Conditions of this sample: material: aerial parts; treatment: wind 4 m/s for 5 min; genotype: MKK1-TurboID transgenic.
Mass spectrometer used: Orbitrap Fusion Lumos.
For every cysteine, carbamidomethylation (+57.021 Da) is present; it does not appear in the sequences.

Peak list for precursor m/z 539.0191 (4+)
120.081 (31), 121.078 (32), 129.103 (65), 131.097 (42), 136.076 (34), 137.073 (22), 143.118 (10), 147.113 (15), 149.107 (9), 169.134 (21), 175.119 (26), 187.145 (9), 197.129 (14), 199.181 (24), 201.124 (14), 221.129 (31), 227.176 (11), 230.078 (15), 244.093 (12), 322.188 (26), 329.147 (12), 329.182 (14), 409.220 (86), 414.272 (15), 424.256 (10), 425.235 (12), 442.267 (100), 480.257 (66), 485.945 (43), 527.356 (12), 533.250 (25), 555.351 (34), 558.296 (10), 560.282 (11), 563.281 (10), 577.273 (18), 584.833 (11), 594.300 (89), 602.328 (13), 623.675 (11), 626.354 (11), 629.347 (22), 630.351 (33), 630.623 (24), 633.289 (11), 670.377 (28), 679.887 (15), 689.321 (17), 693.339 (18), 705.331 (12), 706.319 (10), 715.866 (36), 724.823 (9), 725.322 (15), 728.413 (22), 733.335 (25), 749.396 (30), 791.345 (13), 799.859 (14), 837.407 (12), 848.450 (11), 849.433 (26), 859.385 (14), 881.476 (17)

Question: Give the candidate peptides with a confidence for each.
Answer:
1. KAEIIDQEKLM(ox)DENASFR - high, 99%

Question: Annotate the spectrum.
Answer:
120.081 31 F immonium
121.078 32 unassigned
129.103 65 unassigned
131.097 42 unassigned
136.076 34 unassigned
137.073 22 unassigned
143.118 10 unassigned
147.113 15 unassigned
149.107 9 unassigned
169.134 21 unassigned
175.119 26 y1
187.145 9 unassigned
197.129 14 unassigned
199.181 24 int. II-CO
201.124 14 unassigned
221.129 31 unassigned
227.176 11 int. II
230.078 15 unassigned
244.093 12 int. DQ
322.188 26 y2
329.147 12 unassigned
329.182 14 b3
409.220 86 y3
414.272 15 a4
424.256 10 b4-H2O
425.235 12 b4-NH3
442.267 100 b4
480.257 66 y4
485.945 43 unassigned
527.356 12 a5
533.250 25 unassigned
555.351 34 b5
558.296 10 unassigned
560.282 11 unassigned
563.281 10 unassigned
577.273 18 y5-NH3
584.833 11 b10^2+
594.300 89 y5
602.328 13 unassigned
623.675 11 unassigned
626.354 11 unassigned
629.347 22 unassigned
630.351 33 unassigned
630.623 24 unassigned
633.289 11 unassigned
670.377 28 b6
679.887 15 unassigned
689.321 17 unassigned
693.339 18 unassigned
705.331 12 y6-H2O
706.319 10 y6-NH3
715.866 36 b12^2+
724.823 9 unassigned
725.322 15 unassigned
728.413 22 unassigned
733.335 25 y12-H2O^2+
749.396 30 unassigned
791.345 13 y13-NH3^2+
799.859 14 y13^2+
837.407 12 b14^2+
848.450 11 unassigned
849.433 26 unassigned
859.385 14 unassigned
881.476 17 unassigned

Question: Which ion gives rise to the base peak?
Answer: Ion: b4. m/z: 442.267. Corresponds to the first 4 residues (KAEI), charge 1+.

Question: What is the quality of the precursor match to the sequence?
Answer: Error +0.1 ppm vs. calculated m/z 539.0190.

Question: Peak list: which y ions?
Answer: y1, y2, y3, y4, y5 and y13.

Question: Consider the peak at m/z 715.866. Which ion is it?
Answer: Identity of m/z 715.866: b12^2+ - the first 12 residues (KAEIIDQEKLMD), charge 2+.